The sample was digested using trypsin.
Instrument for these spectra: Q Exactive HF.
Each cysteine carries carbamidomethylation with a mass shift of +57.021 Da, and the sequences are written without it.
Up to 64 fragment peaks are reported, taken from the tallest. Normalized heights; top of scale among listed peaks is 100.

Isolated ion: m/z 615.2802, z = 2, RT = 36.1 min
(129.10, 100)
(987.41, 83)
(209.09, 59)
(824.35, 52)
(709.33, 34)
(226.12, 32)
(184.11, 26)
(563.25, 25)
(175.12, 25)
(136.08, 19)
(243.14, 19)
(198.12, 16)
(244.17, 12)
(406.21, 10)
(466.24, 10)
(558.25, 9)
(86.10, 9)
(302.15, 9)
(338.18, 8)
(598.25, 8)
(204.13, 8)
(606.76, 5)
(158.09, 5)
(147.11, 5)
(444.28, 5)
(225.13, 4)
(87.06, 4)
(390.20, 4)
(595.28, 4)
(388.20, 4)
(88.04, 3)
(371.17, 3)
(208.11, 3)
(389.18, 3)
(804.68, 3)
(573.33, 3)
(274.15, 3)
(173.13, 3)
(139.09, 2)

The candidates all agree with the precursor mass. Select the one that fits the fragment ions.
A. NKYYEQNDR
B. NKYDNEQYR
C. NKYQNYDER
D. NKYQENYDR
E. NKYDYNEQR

Option B.

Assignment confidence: 99%
Fragment ions:
87.06: a1
88.04: imm. D
136.08: imm. Y
158.09: y1-NH3
175.12: y1
225.13: b2-H2O
226.12: b2-NH3
243.14: b2
338.18: y2
388.20: b3-H2O
389.18: b3-NH3
406.21: b3
466.24: y3
558.25: y8++
595.28: y4
606.76: prec-NH3++
709.33: y5
824.35: y6
987.41: y7